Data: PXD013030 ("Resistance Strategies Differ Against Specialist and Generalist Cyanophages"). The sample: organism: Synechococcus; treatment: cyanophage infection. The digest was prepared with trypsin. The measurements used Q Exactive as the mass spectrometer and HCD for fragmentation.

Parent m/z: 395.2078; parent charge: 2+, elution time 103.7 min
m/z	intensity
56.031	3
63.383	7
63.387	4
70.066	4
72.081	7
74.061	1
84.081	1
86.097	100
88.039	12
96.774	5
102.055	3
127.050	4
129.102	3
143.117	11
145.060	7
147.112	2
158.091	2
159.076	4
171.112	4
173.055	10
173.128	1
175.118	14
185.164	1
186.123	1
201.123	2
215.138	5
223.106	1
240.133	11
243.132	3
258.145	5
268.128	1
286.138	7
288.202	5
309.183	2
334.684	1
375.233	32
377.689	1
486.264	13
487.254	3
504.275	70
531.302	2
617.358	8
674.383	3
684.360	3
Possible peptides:
- DGLESLR	0.99
Molecular formula: C32H56N10O13; Theoretical neutral mass: 788.4028 Da; Mass error: -2.3 ppm; Explained intensity: 83%; Bond coverage: 6 of 6; Order not shown by the fragments: none
Peak assignments:
56.031	3	unassigned
63.383	7	unassigned
63.387	4	unassigned
70.066	4	unassigned
72.081	7	unassigned
74.061	1	unassigned
84.081	1	unassigned
86.097	100	L/I immonium
88.039	12	a1
96.774	5	unassigned
102.055	3	E immonium
127.050	4	unassigned
129.102	3	unassigned
143.117	11	internal GL-CO
145.060	7	a2
147.112	2	unassigned
158.091	2	y1-NH3
159.076	4	unassigned
171.112	4	internal GL
173.055	10	b2
173.128	1	internal SL-CO
175.118	14	y1
185.164	1	unassigned
186.123	1	unassigned
201.123	2	internal SL
215.138	5	internal LE-CO
223.106	1	unassigned
240.133	11	unassigned
243.132	3	internal LE
258.145	5	a3
268.128	1	b3-H2O
286.138	7	b3
288.202	5	y2
309.183	2	y5^2
334.684	1	unassigned
375.233	32	y3
377.689	1	unassigned
486.264	13	y4-H2O
487.254	3	y4-NH3
504.275	70	y4
531.302	2	unassigned
617.358	8	y5
674.383	3	y6
684.360	3	unassigned